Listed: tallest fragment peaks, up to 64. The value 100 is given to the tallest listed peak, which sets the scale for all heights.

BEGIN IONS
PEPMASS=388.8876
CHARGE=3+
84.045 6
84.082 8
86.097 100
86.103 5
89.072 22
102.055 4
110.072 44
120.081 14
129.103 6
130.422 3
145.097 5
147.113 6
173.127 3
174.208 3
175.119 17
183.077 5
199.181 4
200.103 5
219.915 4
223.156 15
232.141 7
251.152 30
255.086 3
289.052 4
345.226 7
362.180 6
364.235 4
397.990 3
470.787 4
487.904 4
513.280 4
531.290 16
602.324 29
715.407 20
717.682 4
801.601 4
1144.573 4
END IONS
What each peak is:
175.119: y(1)+
232.141: y(2)+
345.226: y(3)+
531.290: y(5)+
602.324: y(6)+
715.407: y(7)+
200.103: b(2)+
513.280: y(5)-H2O+
183.077: b(2)-NH3+
223.156: internal-LH-CO
251.152: internal-LH
364.235: internal-LHL
84.045: Imm-E-H2O
86.097: Imm-L/I
102.055: Imm-E
110.072: Imm-H
Sequence: AQLHLAGELGR, 99%
Modifications: none
Precursor error: -0.1 ppm
Protein: Cut9 interacting protein Scn1 (SMACR_01680, A0A8S8ZYQ2)
Residues: 226-236
Order not fixed by the main ion series: A1-Q2, L3-H4, G7-E8

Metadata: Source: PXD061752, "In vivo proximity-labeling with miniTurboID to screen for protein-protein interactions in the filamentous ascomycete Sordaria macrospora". Material from Sordaria macrospora was analysed. The protease here was trypsin. Instrument | Q Exactive HF. The software merged each recognised isotope cluster into one peak at charge 1.